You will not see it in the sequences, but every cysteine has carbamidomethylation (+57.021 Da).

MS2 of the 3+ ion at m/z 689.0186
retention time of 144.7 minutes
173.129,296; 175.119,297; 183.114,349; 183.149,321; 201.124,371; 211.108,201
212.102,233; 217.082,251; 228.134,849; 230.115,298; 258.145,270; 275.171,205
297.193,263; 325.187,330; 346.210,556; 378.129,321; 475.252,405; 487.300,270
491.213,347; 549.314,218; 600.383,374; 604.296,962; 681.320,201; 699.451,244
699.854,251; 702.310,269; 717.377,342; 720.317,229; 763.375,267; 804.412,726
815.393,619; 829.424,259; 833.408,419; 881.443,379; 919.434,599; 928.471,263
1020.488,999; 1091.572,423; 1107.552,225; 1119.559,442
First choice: AGTLFDDIIVTDSLEEAQK (0.99)
Calculated monoisotopic mass: 2064.0263 Da
Precursor error: +3.7 ppm
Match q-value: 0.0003
Protein: Calreticulin-like protein (THAPSDRAFT_34810, B8C4G1)
Measured neutral mass: 2064.034 Da
Order not shown by the fragments: A1-T3, L4-D7, Q18-K19
Interpreted peaks:
- 275.17: y2 +QK
- 346.21: y3 +A
- 475.25: y4 +E
- 604.30: y5 +E
- 717.38: y6 +L
- 804.41: y7 +S
- 919.43: y8 +D
- 1020.49: y9 +T
- 1119.56: y10 +V
- 230.12: b3 +AGT
- 720.32: b7
- 833.41: b8 +I
- 258.15: y2-NH3
- 212.10: b3-H2O
- 325.19: b4-H2O
- 702.31: b7-H2O
- 815.39: b8-H2O
- 928.47: b9-H2O
- 173.13: int. VT-CO
- 183.11: int. VT-H2O
- 201.12: int. VT
- 217.08: int. TD
- 378.13: int. FDD
- 491.21: int. LFDD

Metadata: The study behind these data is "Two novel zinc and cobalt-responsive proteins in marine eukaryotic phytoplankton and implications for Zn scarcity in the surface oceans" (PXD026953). Protease for the digest: trypsin. Spectra from Q Exactive.